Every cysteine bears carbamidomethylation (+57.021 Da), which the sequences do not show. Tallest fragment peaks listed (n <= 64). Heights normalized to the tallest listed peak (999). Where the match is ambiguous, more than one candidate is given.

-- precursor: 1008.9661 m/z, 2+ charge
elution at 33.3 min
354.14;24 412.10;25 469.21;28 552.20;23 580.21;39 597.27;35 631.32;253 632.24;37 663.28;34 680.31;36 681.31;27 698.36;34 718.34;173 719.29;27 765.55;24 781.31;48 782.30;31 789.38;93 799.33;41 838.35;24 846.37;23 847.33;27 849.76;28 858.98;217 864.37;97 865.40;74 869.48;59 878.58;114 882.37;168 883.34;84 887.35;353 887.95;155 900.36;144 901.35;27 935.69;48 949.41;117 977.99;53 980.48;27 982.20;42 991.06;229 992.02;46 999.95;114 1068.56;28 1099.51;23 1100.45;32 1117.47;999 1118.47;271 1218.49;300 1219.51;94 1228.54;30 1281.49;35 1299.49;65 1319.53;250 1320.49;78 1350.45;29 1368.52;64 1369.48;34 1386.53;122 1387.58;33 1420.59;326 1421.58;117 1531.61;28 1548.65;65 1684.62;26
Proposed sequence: GWGPAQTTTPACASPSNWK (99%)
Monoisotopic mass: 2015.9160 Da; Matched intensity: 80%; Cleavages seen: 12 of 18; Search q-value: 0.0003; Precursor neutral mass: 2015.918 Da; Order taken from the database: G1-W2, P4-A5, P10-A11, P15-N17, W18-K19
Interpreted peaks:
| m/z | ion |
|---|---|
| 1117.47 | y10 |
| 887.35 | y17++ |
| 1420.59 | y13 |
| 1218.49 | y11 |
| 1118.47 | y10 M+1 |
| 631.32 | y5 |
| 1319.53 | y12 |
| 858.98 | y16++ |
| 718.34 | y6 |
| 882.37 | b9-H2O |
| 900.36 | b9 |
| 1386.53 | b14 |
| 949.41 | y8 |
| 1421.58 | y13 M+1 |
| 878.58 | y17-H2O++ |
| 999.95 | precursor-H2O++ |
| 1219.51 | y11 M+1 |
| 789.38 | y7 |
| 1320.49 | y12 M+1 |
| 1299.49 | b13 |
| 1548.65 | y14 |
| 1368.52 | b14-H2O |
| 781.31 | b8-H2O |
| 799.33 | b8 |
| 580.21 | b6-NH3 |
| 632.24 | y5 M+1 |
| 680.31 | b7-H2O |
| 1281.49 | b13-H2O |
| 597.27 | b6 |
| 698.36 | b7 |
| 1387.58 | b14 M+1 |
| 1100.45 | y10-NH3 |
| 1228.54 | b12 |
| 1531.61 | y14-NH3 |
| 469.21 | b5 |
| 1068.56 | b11 |
| 719.29 | y6 M+1 |
| 901.35 | b9 M+1 |
| 1684.62 | b17 |
| 1099.51 | y10-H2O |

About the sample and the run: The sample: run type: standard; material: synthetic tryptic peptide pool. Note that the data were acquired on Orbitrap Fusion ETD with CID fragmentation. Low-resolution MS/MS; allow 0.5 m/z on fragment masses. These are synthetic peptides, not a digest.